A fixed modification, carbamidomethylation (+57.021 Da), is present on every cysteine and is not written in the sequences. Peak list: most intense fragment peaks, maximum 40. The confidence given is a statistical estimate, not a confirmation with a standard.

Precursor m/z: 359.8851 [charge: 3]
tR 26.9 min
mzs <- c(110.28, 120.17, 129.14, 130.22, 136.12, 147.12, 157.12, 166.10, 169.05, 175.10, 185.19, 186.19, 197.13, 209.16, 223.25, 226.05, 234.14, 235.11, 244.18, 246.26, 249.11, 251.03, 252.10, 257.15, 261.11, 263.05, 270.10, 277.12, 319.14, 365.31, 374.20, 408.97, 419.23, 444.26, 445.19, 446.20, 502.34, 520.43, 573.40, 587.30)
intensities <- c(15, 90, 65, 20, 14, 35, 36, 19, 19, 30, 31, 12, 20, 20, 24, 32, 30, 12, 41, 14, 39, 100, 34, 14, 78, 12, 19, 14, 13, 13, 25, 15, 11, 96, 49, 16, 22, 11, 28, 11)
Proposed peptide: LHPATLAINK
Estimated confidence: firm
Precursor error: -0.7 ppm; Share of listed intensity explained: 34%; Backbone bonds with an ion: 6 of 9; Neutral mass: 1076.633 Da
Peak labels:
251.03  b2
261.11  y2
129.14  y1-18
445.19  y4
147.12  y1
374.20  y3
223.25  y4(2+) or a2
446.20  y4 13C
419.23  b4

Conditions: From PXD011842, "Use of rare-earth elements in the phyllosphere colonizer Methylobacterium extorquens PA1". Sampled organism(s): Methylorubrum extorquens PA1. The proteins underwent trypsin digestion. Acquired on Orbitrap Fusion with HCD. Fragment m/z values are accurate only to about 0.5.